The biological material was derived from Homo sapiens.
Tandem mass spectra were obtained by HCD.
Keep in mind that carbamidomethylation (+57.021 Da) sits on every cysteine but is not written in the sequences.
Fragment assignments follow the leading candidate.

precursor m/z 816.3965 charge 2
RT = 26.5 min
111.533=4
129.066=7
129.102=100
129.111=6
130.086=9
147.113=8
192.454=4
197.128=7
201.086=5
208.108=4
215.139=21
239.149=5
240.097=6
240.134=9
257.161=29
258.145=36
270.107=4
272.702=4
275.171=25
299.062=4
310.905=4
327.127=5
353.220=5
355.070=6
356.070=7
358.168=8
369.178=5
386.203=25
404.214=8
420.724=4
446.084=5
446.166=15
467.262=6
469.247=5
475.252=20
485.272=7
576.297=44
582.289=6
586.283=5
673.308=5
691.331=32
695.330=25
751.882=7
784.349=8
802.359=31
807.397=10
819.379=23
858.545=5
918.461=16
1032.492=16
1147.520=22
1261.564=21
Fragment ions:
y1-H2O 129.102
y1-NH3 130.086
y1 147.113
internal AE 201.086
a2 215.139
y2-H2O 257.161
y2-NH3 258.145
y2 275.171
b3-H2O 353.220
y3-H2O 386.203
y3 404.214
b4-H2O 467.262
y4 475.252
b4 485.272
y5 576.297
b5-H2O 582.289
y6-H2O 673.308
y6 691.331
y12 2+ 695.330
y13 2+ 751.882
y7-NH3 802.359
parent-H2O 2+ 807.397
y7 819.379
y8 918.461
y9 1032.492
y10 1147.520
y11 1261.564
Proposed sequence: EIKNDNVQDTAEQK
ID confidence: 99%
Calculated mass: 1630.7798 Da | Mass error: -0.9 ppm | Protein match: Tumor necrosis factor receptor superfamily member 6 (FAS, P25445) | Protein positions: 261-274